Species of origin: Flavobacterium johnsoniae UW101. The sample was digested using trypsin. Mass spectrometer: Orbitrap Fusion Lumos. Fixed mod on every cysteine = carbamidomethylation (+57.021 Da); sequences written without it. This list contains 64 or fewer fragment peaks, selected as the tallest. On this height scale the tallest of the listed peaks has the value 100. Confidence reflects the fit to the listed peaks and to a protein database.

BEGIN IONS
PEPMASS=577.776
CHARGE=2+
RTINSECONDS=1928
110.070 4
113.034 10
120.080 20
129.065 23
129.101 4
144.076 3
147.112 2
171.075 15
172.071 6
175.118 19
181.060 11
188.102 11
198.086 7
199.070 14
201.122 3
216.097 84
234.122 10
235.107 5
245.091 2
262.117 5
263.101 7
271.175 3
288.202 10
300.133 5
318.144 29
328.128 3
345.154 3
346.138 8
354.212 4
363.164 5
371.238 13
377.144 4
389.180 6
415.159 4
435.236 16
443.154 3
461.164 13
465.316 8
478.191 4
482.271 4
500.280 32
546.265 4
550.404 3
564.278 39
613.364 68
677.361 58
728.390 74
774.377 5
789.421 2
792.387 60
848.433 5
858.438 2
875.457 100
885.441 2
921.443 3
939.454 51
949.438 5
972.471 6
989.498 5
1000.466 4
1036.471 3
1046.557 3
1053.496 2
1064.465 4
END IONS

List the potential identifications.
TNFDLEM[+15.9949]IR
P(correct): 99%
Also possible: none

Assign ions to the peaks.
120.080 immonium F | 175.118 y1 | 188.102 a2 | 198.086 b2-H2O | 199.070 b2-NH3 | 216.097 b2 | 234.122 int(NF-CO) | 235.107 int(FD-CO) | 262.117 int(NF) | 263.101 int(FD) | 271.175 y2-NH3 | 288.202 y2 | 345.154 b3-H2O | 346.138 b3-NH3 | 363.164 b3 | 371.238 y3-CH4SO | 377.144 int(NFD) | 435.236 y3 | 461.164 b4-NH3 | 478.191 b4 | 500.280 y4-CH4SO | 546.265 y4-H2O | 564.278 y4 | 613.364 y5-CH4SO | 677.361 y5 | 728.390 y6-CH4SO | 774.377 y6-H2O | 792.387 y6 | 875.457 y7-CH4SO | 921.443 y7-H2O | 939.454 y7 | 989.498 y8-CH4SO | 1036.471 y8-NH3 | 1053.496 y8